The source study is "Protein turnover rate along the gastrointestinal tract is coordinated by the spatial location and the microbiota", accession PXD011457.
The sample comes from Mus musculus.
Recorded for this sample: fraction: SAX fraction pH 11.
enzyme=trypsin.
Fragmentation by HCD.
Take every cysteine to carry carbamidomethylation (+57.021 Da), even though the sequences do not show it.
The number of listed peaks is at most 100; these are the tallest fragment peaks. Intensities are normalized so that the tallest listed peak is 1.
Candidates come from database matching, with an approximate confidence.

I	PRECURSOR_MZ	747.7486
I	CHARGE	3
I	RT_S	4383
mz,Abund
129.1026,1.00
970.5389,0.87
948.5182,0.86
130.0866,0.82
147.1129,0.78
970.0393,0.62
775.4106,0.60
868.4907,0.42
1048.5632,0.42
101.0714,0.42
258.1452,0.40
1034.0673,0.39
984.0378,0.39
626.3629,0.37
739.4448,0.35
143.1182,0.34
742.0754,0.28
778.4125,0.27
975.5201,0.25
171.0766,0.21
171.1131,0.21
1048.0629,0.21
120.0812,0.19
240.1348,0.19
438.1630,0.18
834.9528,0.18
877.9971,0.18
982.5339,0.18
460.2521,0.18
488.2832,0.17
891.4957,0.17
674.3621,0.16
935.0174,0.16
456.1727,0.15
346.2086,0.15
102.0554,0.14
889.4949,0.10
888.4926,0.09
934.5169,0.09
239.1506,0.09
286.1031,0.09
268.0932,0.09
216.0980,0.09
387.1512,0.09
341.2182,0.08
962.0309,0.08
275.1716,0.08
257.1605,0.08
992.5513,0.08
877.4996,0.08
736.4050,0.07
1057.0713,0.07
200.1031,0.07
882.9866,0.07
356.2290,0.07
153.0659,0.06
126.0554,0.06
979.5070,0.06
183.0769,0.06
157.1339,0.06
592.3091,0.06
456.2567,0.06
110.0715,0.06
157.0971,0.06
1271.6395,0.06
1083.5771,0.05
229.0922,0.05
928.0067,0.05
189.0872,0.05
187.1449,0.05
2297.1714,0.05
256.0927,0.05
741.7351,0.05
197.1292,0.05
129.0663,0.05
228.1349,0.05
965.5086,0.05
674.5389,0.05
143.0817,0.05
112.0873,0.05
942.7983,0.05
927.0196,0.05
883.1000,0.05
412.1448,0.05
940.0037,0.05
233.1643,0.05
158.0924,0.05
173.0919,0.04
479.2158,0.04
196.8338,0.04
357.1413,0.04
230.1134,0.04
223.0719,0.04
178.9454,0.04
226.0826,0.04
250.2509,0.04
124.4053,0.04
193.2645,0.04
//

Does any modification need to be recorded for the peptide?
None.

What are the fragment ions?
y1 = 147.11 | y2 = 275.17 | y3 = 346.21 | y4 = 460.25 | b2 = 171.11 | b4 = 456.26 | b6 = 626.36 | b7 = 739.44 | b8 = 868.49 | b9 = 982.53 | b10 = 1083.58 | b14 2+ = 778.41 | b15 2+ = 834.95 | b16 2+ = 891.50 | b17 2+ = 948.52 | b18 2+ = 984.04 | b19 2+ = 1048.06 | y1-H2O = 129.10 | y1-NH3 = 130.09 | y2-H2O = 257.16 | y2-NH3 = 258.15 | b9-NH3 = 965.51 | b16-NH3 2+ = 882.99 | b17-NH3 2+ = 940.00 | b18-NH3 2+ = 975.52 | a2 = 143.12 | p-NH3 3+ = 742.08 | int(TS-H2O) = 171.08 | int(TS) = 189.09 | int(AQ) = 200.10 | int(NT) = 216.10 | int(LN) = 228.13 | int(TQ) = 230.11 | int(LLN) = 341.22 | imm. Q = 101.07 | imm. E = 102.06 | imm. R-NH3 = 112.09 | b19 2+ M+1 = 1048.56

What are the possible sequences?
AVERGLIENTSTQRLLNAQK
ID confidence: near certain

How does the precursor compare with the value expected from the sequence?
The deviation from the calculated m/z of 747.7485 is +0.1 ppm.

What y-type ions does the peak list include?
y1, y2, y3 and y4.

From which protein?
Envoplakin (Evpl, Q9D952), residues 1883 to 1902.

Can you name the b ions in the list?
b2, b4, b6, b7, b8, b9, b10, b14, b15, b16, b17, b18 and b19.